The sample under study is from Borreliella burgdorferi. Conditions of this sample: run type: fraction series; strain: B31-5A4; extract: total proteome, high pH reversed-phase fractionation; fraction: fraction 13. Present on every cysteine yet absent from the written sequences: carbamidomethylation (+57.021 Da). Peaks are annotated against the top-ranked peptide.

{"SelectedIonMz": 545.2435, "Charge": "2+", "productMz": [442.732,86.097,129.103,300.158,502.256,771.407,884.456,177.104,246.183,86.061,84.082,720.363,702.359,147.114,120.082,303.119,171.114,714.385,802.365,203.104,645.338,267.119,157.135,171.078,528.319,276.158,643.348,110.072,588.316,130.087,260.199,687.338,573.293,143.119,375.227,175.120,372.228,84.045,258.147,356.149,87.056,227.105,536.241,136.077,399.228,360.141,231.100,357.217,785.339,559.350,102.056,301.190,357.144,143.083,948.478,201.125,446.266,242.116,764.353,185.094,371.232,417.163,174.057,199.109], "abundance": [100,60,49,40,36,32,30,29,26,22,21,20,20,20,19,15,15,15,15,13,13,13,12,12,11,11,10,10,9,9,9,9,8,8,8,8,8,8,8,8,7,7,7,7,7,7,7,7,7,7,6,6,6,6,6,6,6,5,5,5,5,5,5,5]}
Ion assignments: 147.114 = y1 +K, 246.183 = y2 +V, 375.227 = y3 +E, 357.217 = b3 +KDI, 129.103 = y1-H2O, 130.087 = y1-NH3, 227.105 = b2-NH3, 536.241 = parent-H2O^2, 84.045 = imm. E-H2O, 84.082 = imm. K-NH3, 86.097 = imm. L/I, 102.056 = imm. E, 136.077 = imm. Y
Matches: {"KDIY(ph)N(deam)EVK": "highly likely, 90%"}
Modifications: phosphorylation on Y4 and deamidation on N5 | Monoisotopic mass: 1088.4791 Da | Precursor error: -6.1 ppm | Cleavages seen: 4 of 7 | Observed mass: 1088.472 Da | Stretches of unproven order: K1-I3, Y4-N5